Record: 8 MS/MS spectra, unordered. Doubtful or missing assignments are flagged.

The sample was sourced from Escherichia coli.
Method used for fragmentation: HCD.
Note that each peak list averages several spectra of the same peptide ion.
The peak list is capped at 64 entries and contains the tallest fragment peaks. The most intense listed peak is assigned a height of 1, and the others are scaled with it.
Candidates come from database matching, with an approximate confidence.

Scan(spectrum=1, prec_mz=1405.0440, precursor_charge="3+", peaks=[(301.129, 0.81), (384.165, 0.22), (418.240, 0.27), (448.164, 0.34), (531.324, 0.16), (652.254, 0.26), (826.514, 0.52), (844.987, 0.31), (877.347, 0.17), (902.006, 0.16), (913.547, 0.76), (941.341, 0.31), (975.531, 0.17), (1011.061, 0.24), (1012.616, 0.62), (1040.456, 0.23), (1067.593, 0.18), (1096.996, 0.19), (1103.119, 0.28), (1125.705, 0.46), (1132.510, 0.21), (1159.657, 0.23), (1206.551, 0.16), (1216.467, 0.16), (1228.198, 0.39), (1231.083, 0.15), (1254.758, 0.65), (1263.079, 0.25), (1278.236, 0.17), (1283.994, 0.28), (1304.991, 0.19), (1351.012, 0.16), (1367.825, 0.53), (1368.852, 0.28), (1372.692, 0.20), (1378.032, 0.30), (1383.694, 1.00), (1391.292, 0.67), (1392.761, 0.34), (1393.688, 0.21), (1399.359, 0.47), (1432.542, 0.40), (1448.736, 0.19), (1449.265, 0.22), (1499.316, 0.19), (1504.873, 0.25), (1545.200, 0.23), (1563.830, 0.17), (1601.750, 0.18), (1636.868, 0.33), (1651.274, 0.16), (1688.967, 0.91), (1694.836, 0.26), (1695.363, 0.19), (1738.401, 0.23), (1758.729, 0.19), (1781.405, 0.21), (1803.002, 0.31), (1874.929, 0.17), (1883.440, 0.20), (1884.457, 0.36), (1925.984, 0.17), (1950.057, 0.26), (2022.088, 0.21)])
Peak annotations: 418.240 [y4]; 531.324 [y5 +I]; 826.514 [y8 +PVV]; 913.547 [y9 +S]; 1012.616 [y10 +V]; 1125.705 [y11 +I]; 1254.758 [y12 +E]; 1367.825 [y13 +L]; 1504.873 [y14 +H]; 1688.967 [y16 +PS]; 844.987 [y16++]; 1803.002 [y17 +N]; 902.006 [y17++]; 1950.057 [y18 +F]; 975.531 [y18++]; 1011.061 [y19++ +A]; 1067.593 [y20++ +L]; 1103.119 [y21++ +A]; 1159.657 [y22++ +L]; 1228.198 [y23++ +H]; 1391.292 [y27++]; 1499.316 [y29++ +TD]; 1636.868 [y31++ +FQ]; 1781.405 [y34++ +SSD]; 1883.440 [y36++ +GF]; 1304.991 [y37+++ +M[+15.9949]]; 301.129 [b2 +YH]; 448.164 [b3 +M[+15.9949]]; 652.254 [b5 +GF]; 941.341 [b8 +SSD]; 1216.467 [b10 +FQ]; 1432.542 [b12 +TD]; 1758.729 [b16]; 1040.456 [b19++ +HLA]; 1096.996 [b20++ +L]; 1132.510 [b21++ +A]; 1263.079 [b23++ +FN]; 1874.929 [y36-NH3++]; 384.165 [b3-CH4SO]; 877.347 [b8-CH4SO]; 1383.694 [precursor-CH4SO+++]; 1399.359 [precursor-NH3+++]
Possible peptides:
* YHM[+15.9949]GFSSDFQTDGGLVHLALAFNPSHLEIVSPVVIGSVR (confidence 99%)
PTMs: oxidation on M3
Protein's organism: Escherichia coli

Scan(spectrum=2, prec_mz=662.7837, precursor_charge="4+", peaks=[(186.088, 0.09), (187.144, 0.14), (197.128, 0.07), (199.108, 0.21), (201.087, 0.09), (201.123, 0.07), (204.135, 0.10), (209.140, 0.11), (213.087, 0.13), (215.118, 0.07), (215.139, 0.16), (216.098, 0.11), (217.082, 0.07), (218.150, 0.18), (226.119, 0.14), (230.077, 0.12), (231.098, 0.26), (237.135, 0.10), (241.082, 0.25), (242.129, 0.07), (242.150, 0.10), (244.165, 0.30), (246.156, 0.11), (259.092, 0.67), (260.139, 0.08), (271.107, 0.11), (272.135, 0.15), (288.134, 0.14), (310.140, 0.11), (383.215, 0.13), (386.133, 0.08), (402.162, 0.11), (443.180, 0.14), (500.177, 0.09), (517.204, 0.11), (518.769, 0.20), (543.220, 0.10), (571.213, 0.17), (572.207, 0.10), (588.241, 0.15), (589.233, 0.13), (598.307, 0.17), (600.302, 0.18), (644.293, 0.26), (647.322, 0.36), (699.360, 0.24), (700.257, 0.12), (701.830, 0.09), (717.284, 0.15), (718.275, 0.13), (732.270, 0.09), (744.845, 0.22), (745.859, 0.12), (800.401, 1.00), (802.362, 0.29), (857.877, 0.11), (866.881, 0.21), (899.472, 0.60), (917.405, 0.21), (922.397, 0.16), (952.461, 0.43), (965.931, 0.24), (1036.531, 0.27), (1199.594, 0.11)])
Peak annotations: 246.156 [y2 +AR]; 383.215 [y3 +H]; 598.307 [y5 +SQ]; 699.360 [y6 +T]; 800.401 [y7 +T]; 899.472 [y8 +V]; 1036.531 [y9 +H]; 518.769 [y9++]; 1199.594 [y10 +Y]; 600.302 [y10++]; 744.845 [y13++ +SSD]; 802.362 [y14++ +D]; 866.881 [y15++ +E]; 917.405 [y16++ +T]; 965.931 [y17++ +P]; 644.293 [y17+++]; 288.134 [b2 +WT]; 718.275 [b6]; 857.877 [y15-H2O++]; 500.177 [b4-H2O]; 571.213 [b5-H2O]; 700.257 [b6-H2O]; 260.139 [a2]; 199.108 [int. PT]; 201.087 [int. AE]; 201.123 [int. VT]; 209.140 [int. HV-CO]; 213.087 [int. TE-H2O]; 216.098 [int. SQ]; 217.082 [int. TD]; 231.098 [int. TE]; 237.135 [int. HV]; 443.180 [int. PTED]; 572.207 [b5-H2O isotope]
Possible peptides:
* WTDN[+0.9840]AEPTEDSSDYHVTTSQHAR (confidence 99%)
PTMs: deamidation on N4
Protein's organism: Escherichia coli

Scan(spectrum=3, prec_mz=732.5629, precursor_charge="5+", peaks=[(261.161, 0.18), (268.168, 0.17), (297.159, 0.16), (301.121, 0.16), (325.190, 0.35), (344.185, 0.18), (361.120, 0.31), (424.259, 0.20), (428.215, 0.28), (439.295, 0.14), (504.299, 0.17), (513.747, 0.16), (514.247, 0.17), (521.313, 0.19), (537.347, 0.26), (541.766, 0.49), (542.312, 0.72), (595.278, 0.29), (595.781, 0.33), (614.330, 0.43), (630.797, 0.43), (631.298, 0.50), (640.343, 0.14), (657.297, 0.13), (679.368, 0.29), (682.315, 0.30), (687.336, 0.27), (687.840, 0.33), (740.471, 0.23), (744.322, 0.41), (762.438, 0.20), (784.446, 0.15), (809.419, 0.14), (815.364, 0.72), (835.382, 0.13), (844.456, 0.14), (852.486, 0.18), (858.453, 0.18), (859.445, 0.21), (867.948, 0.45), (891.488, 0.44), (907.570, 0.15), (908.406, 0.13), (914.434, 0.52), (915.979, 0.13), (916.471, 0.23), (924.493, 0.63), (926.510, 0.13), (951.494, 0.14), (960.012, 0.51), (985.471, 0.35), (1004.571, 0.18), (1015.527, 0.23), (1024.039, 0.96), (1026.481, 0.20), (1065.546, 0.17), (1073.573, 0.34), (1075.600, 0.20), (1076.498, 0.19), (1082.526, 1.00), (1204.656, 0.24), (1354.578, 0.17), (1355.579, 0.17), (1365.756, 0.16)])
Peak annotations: 657.297 [y5]; 744.322 [y6 +S]; 815.364 [y7 +A]; 914.434 [y8 +V]; 985.471 [y9 +A]; 1082.526 [y10 +P]; 541.766 [y10++]; 682.315 [b5]; 867.948 [b14++]; 924.493 [b15++ +I]; 960.012 [b16++ +A]; 640.343 [b16+++]; 1024.039 [b17++ +Q]; 1073.573 [b18++ +V]; 915.979 [b15-NH3++]; 951.494 [b16-NH3++]; 1015.527 [b17-NH3++]; 268.168 [int. PAV]; 301.121 [int. NDA]; 344.185 [int. LET]; 361.120 [int. MND]; 916.471 [b15-NH3++ isotope]
Possible peptides:
* WNMLHPLETPRVPYIAQVMNDAPAVASTDYMK (confidence 90%)
PTMs: none
Protein's organism: Escherichia coli

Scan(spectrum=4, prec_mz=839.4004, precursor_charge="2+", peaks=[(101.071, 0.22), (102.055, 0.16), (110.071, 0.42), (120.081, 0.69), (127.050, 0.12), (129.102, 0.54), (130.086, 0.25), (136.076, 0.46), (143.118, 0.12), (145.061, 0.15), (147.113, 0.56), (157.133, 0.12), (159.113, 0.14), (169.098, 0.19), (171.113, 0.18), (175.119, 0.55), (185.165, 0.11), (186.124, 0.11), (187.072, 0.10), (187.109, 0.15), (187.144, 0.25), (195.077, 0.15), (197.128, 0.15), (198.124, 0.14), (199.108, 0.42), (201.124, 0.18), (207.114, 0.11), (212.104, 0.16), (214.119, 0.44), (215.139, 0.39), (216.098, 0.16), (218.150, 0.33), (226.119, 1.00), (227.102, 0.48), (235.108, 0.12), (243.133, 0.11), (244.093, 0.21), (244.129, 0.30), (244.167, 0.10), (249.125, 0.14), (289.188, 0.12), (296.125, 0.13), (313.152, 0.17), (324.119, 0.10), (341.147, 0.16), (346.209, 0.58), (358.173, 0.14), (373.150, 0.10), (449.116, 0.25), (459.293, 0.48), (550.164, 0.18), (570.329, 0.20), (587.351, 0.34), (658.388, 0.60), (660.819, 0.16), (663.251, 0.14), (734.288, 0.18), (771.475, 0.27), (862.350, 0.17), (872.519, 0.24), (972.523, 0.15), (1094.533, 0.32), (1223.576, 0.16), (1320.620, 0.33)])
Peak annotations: 147.113 [y1 +K]; 218.150 [y2 +A]; 289.188 [y3 +A]; 346.209 [y4 +G]; 459.293 [y5 +L]; 587.351 [y6 +Q]; 658.388 [y7 +A]; 771.475 [y8 +L]; 872.519 [y9 +T]; 1094.533 [y10 +C[+119.0041]]; 1223.576 [y11 +E]; 1320.620 [y12 +P]; 660.819 [y12++]; 145.061 [b2 +GS]; 244.129 [b3 +V]; 358.173 [b4 +N]; 129.102 [y1-H2O]; 130.086 [y1-NH3]; 201.124 [y2-NH3]; 570.329 [y6-NH3]; 127.050 [b2-H2O]; 226.119 [b3-H2O]; 341.147 [b4-NH3]; 143.118 [int. LG-CO]; 159.113 [int. SV-CO]; 169.098 [int. SV-H2O]; 171.113 [int. LG]; 186.124 [int. VN-CO]; 187.109 [int. SV]; 187.144 [int. TL-CO]; 197.128 [int. TL-H2O]; 199.108 [int. PE-CO]; 212.104 [int. NP]; 214.119 [int. VN]; 215.139 [int. TL]; 227.102 [int. PE]; 449.116 [int. PEC[+119.0041]]; 550.164 [int. PEC[+119.0041]T]; 663.251 [int. PEC[+119.0041]TL]; 734.288 [int. PEC[+119.0041]TLA]; 101.071 [Q immonium]; 102.055 [E immonium]
Possible peptides:
* GSVNPEC[+119.0041]TLAQLGAAK (confidence 99%)
PTMs: cysteinylation on C7
Protein's organism: Escherichia coli

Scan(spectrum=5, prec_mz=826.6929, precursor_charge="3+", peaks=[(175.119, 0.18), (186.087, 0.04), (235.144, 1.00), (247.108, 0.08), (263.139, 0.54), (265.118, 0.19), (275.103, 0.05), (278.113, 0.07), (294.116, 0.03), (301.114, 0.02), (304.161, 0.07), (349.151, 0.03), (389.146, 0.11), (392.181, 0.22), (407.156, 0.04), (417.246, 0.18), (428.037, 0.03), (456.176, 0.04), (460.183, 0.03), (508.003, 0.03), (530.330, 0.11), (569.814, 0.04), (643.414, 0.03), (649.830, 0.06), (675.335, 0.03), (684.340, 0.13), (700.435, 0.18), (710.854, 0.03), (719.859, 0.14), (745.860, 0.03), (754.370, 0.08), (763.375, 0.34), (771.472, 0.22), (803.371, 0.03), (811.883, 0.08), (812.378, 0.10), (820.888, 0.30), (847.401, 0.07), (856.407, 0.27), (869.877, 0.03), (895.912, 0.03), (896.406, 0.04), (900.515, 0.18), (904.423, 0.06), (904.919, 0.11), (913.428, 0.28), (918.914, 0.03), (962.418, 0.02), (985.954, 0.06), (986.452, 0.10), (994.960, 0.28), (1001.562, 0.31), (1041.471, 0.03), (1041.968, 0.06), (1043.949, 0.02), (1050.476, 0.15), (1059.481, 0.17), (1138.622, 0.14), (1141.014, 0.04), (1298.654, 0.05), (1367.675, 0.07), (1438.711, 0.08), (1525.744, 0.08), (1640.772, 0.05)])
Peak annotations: 175.119 [y1 +R]; 304.161 [y2 +E]; 417.246 [y3 +L]; 530.330 [y4 +I]; 643.414 [y5 +L]; 700.435 [y6 +G]; 771.472 [y7 +A]; 900.515 [y8 +E]; 1001.562 [y9 +T]; 1138.622 [y10 +H]; 569.814 [y10++]; 1298.654 [y11 +C[+57.0215]]; 649.830 [y11++]; 869.877 [y15++]; 962.418 [y17++ +NA]; 1043.949 [y18++ +Y]; 263.139 [b2 +VY]; 392.181 [b3 +E]; 1367.675 [y12-H3PO4]; 684.340 [y12-H3PO4++]; 1438.711 [y13-H3PO4]; 719.859 [y13-H3PO4++]; 1525.744 [y14-H3PO4]; 763.375 [y14-H3PO4++]; 1640.772 [y15-H3PO4]; 820.888 [y15-H3PO4++]; 856.407 [y16-H3PO4++]; 913.428 [y17-H3PO4++]; 994.960 [y18-H3PO4++]; 1059.481 [y19-H3PO4++]; 1141.014 [y20-H3PO4++]; 235.144 [a2]; 186.087 [int. NA]; 278.113 [int. YN]; 301.114 [int. NAD]; 349.151 [int. YNA]; 389.146 [int. EYN-H2O]; 407.156 [int. EYN]; 456.176 [int. YEY]
Possible peptides:
* VYEYNADSAS[+79.9663]C[+57.0215]HTEAGLILER (confidence 95%)
PTMs: phosphorylation on S10 and carbamidomethylation on C11
Protein's organism: Escherichia coli

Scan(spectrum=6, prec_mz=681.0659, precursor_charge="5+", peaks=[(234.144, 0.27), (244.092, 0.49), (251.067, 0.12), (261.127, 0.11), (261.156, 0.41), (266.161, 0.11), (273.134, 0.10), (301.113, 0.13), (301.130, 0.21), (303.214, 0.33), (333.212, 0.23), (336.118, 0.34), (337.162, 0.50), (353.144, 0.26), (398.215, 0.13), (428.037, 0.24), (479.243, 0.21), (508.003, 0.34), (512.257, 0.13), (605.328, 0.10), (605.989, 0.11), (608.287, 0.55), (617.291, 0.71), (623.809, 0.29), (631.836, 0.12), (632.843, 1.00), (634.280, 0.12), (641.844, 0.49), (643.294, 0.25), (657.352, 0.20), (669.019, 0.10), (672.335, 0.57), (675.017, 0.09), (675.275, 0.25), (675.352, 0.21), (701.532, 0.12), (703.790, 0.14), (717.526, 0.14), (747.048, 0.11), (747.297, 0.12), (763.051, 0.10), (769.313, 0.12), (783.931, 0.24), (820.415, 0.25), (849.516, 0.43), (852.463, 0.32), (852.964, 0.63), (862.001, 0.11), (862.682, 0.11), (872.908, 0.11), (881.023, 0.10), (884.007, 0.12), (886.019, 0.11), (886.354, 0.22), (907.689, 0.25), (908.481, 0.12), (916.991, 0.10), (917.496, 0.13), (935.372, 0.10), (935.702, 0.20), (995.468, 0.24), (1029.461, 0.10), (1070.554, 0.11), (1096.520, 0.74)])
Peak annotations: 261.156 [y3 +GGK]; 398.215 [y4 +H]; 512.257 [y5 +N]; 643.294 [y6 +M]; 675.275 [y12++]; 703.790 [y13++ +G]; 769.313 [y14++ +M]; 336.118 [b3 +YGD]
Possible peptides:
* YGDQAM[+15.9949]AGMDHSQMMGHMGHGNM[+15.9949]NHMNHGGK (confidence 35%)
* YGDQAMAGMDHSQM[+15.9949]MGHMGHGNM[+15.9949]NHMNHGGK (confidence 15%)
* YGDQAMAGMDHSQMM[+15.9949]GHMGHGNM[+15.9949]NHMNHGGK (confidence 15%)
* YGDQAMAGM[+15.9949]DHSQMMGHMGHGNM[+15.9949]NHMNHGGK (confidence 15%)
* something unlisted (confidence 20%)
These differ only in where the modification sits.

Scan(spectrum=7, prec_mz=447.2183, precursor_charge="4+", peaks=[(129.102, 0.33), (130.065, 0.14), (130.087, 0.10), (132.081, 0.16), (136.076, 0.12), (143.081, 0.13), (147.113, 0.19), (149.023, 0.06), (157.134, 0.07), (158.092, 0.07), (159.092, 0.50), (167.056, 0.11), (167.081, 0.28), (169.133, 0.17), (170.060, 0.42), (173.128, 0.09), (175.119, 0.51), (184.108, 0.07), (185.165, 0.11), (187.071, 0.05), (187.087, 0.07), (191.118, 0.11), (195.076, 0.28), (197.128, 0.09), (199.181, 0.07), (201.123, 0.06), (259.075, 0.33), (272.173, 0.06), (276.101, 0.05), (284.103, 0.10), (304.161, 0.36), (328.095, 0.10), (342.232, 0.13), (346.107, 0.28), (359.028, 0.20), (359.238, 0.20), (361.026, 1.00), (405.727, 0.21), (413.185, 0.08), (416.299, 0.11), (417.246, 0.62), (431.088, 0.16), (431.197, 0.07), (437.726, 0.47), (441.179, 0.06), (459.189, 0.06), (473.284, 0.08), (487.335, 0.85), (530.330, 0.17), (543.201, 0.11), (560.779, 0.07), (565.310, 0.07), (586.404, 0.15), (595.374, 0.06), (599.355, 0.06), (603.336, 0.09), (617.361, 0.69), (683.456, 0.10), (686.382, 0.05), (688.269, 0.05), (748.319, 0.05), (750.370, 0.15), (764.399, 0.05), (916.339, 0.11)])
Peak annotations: 147.113 [y1 +K]; 416.299 [y3 +IR]; 487.335 [y4 +A]; 586.404 [y5 +V]; 683.456 [y6 +P]; 342.232 [y6++]; 129.102 [y1-H2O]; 130.087 [y1-NH3]; 284.103 [b2-NH3]; 543.201 [b9-H2O++]; 159.092 [W immonium]
Possible peptides:
* WNN[+0.9840]N[+0.9840]RN[+0.9840]GEDPVAIRK (confidence 45%)
* WN[+0.9840]N[+0.9840]NRN[+0.9840]GEDPVAIRK (confidence 15%)
* WN[+0.9840]NN[+0.9840]RN[+0.9840]GEDPVAIRK (confidence 15%)
* WN[+0.9840]N[+0.9840]N[+0.9840]RNGEDPVAIRK (confidence 5%)
These differ only in where the modification sits.
Protein's organism: Escherichia coli

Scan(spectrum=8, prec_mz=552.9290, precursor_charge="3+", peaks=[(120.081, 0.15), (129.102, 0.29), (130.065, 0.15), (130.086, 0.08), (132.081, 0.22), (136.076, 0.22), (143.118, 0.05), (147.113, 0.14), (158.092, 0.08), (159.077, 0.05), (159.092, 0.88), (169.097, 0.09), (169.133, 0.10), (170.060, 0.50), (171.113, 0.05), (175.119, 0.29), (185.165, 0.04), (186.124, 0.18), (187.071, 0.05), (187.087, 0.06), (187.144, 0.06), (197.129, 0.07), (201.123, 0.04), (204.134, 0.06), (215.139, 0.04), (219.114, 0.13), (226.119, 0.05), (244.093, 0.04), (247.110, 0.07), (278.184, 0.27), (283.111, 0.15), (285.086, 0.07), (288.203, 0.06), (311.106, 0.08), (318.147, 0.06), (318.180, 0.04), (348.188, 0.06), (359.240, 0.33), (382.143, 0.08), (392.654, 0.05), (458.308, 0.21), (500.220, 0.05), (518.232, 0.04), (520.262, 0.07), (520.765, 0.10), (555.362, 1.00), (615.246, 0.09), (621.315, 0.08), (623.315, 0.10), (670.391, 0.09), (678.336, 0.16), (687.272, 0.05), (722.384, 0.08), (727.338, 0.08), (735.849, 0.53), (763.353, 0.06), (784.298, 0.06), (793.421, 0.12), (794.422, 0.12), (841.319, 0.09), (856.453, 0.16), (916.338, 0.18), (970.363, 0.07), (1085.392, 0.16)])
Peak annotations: 175.119 [y1 +R]; 288.203 [y2 +I]; 359.240 [y3 +A]; 458.308 [y4 +V]; 555.362 [y5 +P]; 278.184 [y5++]; 670.391 [y6 +D]; 856.453 [y8 +GE]; 621.315 [y11++ +NRN[+0.9840]]; 678.336 [y12++ +N]; 735.849 [y13++ +N[+0.9840]]; 158.092 [y1-NH3]; 727.338 [y13-NH3++]; 285.086 [b2-NH3]; 784.298 [b6-NH3]; 392.654 [b6-NH3++]; 841.319 [b7-NH3]; 970.363 [b8-NH3]; 1085.392 [b9-NH3]; 143.118 [int. VA-CO]; 159.077 [int. GE-CO]; 169.133 [int. PV-CO]; 171.113 [int. VA]; 187.071 [int. GE]; 197.129 [int. PV]; 500.220 [int. N[+0.9840]NNR]; 159.092 [W immonium]
Possible peptides:
* WN[+0.9840]NNRN[+0.9840]GEDPVAIR (confidence 80%)
* WN[+0.9840]NN[+0.9840]RNGEDPVAIR (confidence 20%)
These differ only in where the modification sits.
Protein's organism: Escherichia coli